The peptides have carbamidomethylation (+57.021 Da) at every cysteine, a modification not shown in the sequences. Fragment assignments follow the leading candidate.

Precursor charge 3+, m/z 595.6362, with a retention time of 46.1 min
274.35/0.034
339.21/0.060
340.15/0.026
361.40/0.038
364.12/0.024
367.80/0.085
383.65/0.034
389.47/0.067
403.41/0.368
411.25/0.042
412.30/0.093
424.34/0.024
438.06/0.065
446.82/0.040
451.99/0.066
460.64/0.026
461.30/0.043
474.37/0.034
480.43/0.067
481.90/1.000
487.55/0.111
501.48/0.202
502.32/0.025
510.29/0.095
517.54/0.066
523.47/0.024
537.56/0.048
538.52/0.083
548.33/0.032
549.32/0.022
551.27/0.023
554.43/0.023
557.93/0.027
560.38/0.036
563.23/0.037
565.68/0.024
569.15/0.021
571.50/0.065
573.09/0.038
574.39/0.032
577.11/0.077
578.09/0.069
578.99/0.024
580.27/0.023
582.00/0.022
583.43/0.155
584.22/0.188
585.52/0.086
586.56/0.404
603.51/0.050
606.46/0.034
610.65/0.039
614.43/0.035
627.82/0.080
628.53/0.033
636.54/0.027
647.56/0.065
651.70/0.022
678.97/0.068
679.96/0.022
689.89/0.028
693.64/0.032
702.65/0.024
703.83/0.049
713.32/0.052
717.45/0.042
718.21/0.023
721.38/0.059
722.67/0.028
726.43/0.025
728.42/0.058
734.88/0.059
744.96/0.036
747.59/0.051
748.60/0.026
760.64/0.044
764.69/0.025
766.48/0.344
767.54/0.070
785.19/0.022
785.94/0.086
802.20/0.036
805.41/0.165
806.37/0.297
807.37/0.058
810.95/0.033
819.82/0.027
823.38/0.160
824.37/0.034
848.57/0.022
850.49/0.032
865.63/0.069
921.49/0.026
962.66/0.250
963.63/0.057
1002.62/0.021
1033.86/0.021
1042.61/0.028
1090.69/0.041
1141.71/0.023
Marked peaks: 361.40 is y3, 474.37 is y4, 603.51 is y5, 766.48 is y6, 865.63 is y7, 962.66 is y8, 481.90 is y8^2, 1090.69 is y10, 823.38 is b7, 510.29 is b9^2, 585.52 is y5-H2O, 367.80 is b6-H2O^2, 805.41 is b7-H2O, 806.37 is b7-NH3, 403.41 is b7-H2O^2, 501.48 is b9-H2O^2, 412.30 is b7^2 or b3-NH3, 767.54 is y6 13C, 807.37 is b7-NH3 13C, 824.37 is b7 13C, 963.63 is y8 13C
Shortlist:
- QYHHEGAPVYEIITK, very high, 99%
Modified residues: none
Calculated mass: 1783.8893 Da
Precursor mass error: -1.4 ppm
Intensity explained: 49%
Bond coverage: 7 of 14
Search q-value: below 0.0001
Source protein: Protein VraX (vraX, Q7A2W7)
Protein positions: 6-20
Precursor neutral mass: 1783.887 Da
Residues the ladder does not order: Q1-E5, G6-A7, I13-K15

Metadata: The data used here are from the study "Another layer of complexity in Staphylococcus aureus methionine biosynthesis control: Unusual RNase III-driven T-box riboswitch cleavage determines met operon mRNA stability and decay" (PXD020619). The sample is from Staphylococcus aureus subsp. aureus str. Newman. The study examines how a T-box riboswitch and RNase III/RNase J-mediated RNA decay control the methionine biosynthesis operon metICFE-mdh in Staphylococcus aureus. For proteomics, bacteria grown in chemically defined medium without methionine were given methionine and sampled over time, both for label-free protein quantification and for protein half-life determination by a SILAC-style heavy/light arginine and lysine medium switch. Sample details: strain: Newman; material: cells; medium: chemically defined medium without methionine; treatment: methionine addition after methionine deprivation; dose: 10 mM methionine; time: 240 min after methionine addition; method: Orbitrap Elite, label-free. Digestion was done with trypsin. Dissociation method: CID. Fragments were measured at unit resolution, so match them within 0.5 m/z.